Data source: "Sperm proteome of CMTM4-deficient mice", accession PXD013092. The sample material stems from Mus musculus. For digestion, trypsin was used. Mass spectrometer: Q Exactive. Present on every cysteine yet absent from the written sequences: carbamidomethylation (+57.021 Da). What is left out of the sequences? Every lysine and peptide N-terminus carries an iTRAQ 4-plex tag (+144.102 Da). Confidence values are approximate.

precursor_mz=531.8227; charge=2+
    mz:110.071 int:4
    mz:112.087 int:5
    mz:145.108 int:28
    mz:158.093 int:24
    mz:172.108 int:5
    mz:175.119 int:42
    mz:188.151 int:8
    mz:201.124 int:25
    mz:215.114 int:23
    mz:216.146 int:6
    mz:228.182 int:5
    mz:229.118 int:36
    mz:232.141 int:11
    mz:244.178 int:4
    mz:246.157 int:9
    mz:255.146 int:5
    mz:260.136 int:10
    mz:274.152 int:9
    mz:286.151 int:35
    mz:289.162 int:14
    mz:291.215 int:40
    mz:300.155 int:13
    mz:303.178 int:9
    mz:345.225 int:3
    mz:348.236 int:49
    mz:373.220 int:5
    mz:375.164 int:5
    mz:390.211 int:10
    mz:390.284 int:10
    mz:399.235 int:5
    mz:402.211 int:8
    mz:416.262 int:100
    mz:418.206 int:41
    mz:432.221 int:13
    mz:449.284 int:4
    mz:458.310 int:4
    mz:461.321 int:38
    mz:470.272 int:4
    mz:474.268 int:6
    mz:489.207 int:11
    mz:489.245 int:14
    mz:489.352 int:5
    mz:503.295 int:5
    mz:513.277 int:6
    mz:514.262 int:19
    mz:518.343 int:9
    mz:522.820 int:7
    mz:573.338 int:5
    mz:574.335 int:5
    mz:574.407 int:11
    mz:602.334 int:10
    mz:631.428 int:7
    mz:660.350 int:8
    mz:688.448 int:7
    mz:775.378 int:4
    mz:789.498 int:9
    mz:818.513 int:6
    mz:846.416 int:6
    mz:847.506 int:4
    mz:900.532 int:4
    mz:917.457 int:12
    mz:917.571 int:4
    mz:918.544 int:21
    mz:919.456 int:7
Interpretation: ATDLGLGK
Assignment confidence: confident
Could also be: none close
Formula: C41[13C]6H83N11[15N]2O14
Intensity explained: 25%
Bonds covered: 6 of 7
Source protein: Proton-coupled zinc antiporter SLC30A9, mitochondrial (Slc30a9, Q5IRJ6)
Position in protein: 479-486
Precursor neutral mass: 1061.631 Da
Annotation:
291.215: y1
348.236: y2
461.321: y3
518.343: y4
631.428: y5
847.506: y7
216.146: b1
432.221: b3
602.334: b5
188.151: a1
574.335: a5
522.820: p-H2O++
145.108: intact tag